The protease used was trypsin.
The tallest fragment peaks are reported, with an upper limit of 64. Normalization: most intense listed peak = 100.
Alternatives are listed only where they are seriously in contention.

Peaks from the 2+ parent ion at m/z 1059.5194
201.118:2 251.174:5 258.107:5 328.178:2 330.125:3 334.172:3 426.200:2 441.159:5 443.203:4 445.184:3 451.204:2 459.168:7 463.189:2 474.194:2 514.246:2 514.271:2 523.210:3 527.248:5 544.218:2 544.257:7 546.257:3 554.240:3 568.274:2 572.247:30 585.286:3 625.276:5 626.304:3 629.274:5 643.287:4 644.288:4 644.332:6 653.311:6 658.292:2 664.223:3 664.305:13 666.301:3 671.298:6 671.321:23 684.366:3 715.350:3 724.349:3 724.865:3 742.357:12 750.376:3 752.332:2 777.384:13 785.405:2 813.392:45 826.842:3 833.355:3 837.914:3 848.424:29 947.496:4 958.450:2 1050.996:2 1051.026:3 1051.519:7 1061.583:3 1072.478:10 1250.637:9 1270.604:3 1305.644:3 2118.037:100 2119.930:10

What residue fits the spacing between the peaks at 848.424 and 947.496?
It works out to 99.072, which fits valine (V) (residue mass 99.068).

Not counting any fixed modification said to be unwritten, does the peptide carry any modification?
Yes. Reportable: carbamidomethylation on C17.

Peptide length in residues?
20 residues in total.

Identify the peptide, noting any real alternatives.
{"EVDDLVAAGSDVVALDC(+57.02)TLR": "confident, 99%"}

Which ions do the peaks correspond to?
201.118	a2
330.125	int VDD
441.159	b4-H2O
459.168	b4
544.257	a5
554.240	b5-H2O
572.247	b5
653.311	b6-H2O
664.305	y5
671.321	b6
715.350	y14-H2O++
724.349	b7-H2O
742.357	b7
777.384	y6
785.405	a8
813.392	b8
848.424	y7
947.496	y8
1050.996	p-NH3++
1072.478	b11
1270.604	b13
1305.644	y12
2118.037	p

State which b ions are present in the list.
b4, b5, b6, b7, b8, b11 and b13.

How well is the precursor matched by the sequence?
Calculation gives m/z 1059.5228, hence an error of -3.2 ppm.

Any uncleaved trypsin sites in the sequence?
Missed sites: 0.

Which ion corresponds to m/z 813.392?
Ion: b8. m/z: 813.392. Corresponds to the first 8 residues (EVDDLVAA), charge 1+.